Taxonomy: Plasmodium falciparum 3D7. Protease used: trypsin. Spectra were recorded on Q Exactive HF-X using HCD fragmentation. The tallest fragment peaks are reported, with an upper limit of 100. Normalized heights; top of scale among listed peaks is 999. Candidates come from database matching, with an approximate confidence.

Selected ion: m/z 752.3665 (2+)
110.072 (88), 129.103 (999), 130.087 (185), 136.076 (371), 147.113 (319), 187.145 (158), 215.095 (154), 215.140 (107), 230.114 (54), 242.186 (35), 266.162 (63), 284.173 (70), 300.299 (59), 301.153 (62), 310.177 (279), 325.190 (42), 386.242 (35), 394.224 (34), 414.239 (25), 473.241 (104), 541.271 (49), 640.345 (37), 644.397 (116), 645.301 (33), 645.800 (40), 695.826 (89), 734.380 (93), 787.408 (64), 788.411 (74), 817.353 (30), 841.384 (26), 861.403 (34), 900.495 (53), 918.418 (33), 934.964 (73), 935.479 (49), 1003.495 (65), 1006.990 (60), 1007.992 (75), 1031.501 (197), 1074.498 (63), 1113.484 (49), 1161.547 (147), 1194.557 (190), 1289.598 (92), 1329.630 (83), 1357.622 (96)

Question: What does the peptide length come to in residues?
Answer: 12 residues long.

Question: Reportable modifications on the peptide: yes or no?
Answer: The answer is no.

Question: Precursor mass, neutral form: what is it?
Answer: It is 1502.718 Da, since (m/z − 1.00728) × 2 gives that value.

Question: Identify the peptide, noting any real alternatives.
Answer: LTQSAMRNEYYK (very high, 99%)

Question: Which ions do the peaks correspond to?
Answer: 147.113 = y1; 310.177 = y2; 473.241 = y3; 1074.498 = y8; 1161.547 = y9; 1289.598 = y10; 645.301 = y10++; 695.826 = y11++; 215.140 = b2; 788.411 = b7; 1031.501 = b9; 1194.557 = b10; 1357.622 = b11; 129.103 = y1-H2O; 130.087 = y1-NH3; 325.190 = b3-H2O; 187.145 = a2; 1329.630 = a11; 230.114 = int. TQ; 136.076 = immonium Y; 645.800 = y10++ isotope